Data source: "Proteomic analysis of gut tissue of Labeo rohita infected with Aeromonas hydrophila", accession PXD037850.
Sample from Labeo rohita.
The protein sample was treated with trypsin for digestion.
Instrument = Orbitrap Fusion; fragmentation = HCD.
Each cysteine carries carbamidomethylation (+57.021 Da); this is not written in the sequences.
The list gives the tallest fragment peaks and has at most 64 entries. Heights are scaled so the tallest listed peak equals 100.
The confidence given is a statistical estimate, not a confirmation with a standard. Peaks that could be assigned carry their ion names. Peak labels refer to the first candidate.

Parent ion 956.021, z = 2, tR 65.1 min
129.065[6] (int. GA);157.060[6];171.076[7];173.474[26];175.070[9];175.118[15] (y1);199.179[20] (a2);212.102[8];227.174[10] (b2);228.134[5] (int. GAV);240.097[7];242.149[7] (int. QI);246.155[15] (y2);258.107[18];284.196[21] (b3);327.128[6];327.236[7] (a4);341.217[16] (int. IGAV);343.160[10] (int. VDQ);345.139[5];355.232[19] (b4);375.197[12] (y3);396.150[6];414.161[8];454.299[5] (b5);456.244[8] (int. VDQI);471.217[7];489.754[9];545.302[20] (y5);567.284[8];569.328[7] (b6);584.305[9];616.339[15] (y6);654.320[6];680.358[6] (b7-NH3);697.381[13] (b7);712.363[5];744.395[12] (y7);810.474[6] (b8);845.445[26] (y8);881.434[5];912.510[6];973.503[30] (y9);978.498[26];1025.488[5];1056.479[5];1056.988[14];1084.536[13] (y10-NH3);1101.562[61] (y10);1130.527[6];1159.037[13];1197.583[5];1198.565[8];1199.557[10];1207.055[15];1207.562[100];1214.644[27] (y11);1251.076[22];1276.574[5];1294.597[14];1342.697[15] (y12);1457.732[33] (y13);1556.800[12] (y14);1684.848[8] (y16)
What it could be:
  IIGAVDQIQQTQAGLEAR - confident, 99%
Modified residues: none
Formula: C81H139N25O28
Theoretical neutral mass: 1910.0221 Da
Share of listed intensity explained: 54%
Neutral mass: 1910.027 Da